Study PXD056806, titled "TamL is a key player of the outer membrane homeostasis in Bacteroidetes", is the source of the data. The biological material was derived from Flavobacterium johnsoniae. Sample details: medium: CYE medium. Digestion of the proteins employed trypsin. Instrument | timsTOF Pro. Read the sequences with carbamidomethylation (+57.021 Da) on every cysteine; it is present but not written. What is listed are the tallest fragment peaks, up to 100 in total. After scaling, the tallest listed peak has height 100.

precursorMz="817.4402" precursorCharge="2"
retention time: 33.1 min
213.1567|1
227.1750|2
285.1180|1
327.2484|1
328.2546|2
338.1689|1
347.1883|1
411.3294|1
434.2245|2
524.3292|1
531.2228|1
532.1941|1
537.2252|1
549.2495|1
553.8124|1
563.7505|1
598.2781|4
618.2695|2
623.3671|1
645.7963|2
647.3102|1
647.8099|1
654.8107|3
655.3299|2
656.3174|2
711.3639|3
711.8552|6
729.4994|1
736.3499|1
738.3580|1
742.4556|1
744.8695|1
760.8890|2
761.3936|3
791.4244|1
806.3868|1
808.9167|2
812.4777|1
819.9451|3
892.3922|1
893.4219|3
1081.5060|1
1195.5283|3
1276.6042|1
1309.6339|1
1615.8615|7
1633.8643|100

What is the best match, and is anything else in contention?
LVLLNSTSKEDSAEK
Match confidence: almost certain, 99%

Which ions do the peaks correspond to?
{"b2": 213.1567, "y3": 347.1883, "y4": 434.2245, "y5": 549.2495, "y11^2+": 598.2781, "b6-17": 623.3671, "y12^2+": 654.8107, "y13^2+": 711.3639, "y14^2+": 760.8890, "y14^2+ isotope": 761.3936, "y7": 806.3868, "parent-17^2+": 808.9167, "y8": 893.4219, "y10": 1081.5060, "y11": 1195.5283, "parent": 1633.8643}

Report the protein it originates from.
Alpha/beta hydrolase (BKM63_04630, A0A1J7BXZ6), residues 113 to 127.

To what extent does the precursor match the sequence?
The calculated value is m/z 817.4358, and the resulting error is +5.4 ppm.

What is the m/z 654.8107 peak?
The peak at m/z 654.8107 is assigned to y12^2+, which represents the last 12 residues (LNSTSKEDSAEK), charge 2+.